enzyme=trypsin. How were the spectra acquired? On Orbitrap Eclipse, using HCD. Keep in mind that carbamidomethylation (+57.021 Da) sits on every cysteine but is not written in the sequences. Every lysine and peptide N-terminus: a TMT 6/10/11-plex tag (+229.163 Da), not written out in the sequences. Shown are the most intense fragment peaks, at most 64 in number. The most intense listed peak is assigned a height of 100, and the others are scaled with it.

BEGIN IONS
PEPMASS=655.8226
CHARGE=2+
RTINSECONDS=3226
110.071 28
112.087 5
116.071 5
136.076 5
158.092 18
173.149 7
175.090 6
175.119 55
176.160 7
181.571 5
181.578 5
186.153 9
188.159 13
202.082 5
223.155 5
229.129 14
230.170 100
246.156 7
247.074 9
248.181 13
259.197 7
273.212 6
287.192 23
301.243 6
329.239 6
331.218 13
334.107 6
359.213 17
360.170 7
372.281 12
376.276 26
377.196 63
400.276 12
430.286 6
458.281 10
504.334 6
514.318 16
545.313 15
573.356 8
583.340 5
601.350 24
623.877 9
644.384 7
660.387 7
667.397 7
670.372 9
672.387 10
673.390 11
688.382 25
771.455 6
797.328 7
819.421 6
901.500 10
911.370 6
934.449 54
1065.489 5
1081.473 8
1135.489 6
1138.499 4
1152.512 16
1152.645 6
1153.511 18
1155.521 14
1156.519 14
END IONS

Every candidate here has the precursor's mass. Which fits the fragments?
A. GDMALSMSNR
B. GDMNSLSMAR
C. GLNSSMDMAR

GLNSSMDMAR, candidate C.

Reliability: very strong
Ions assigned: 112.087 imm. R-NH3, 158.092 y1-NH3, 175.119 y1, 202.082 int(NS), 229.129 y2-NH3, 230.170 cleaved tag, 246.156 y2, 247.074 int(MD), 259.197 a1, 287.192 b1, 334.107 int(SMD), 360.170 y3-NH3, 372.281 a2, 377.196 y3, 400.276 b2, 514.318 b3, 573.356 a4, 583.340 b4-H2O, 601.350 b4, 660.387 a5, 670.372 b5-H2O, 688.382 b5, 797.328 y7, 819.421 b6, 911.370 y8, 934.449 b7, 1065.489 b8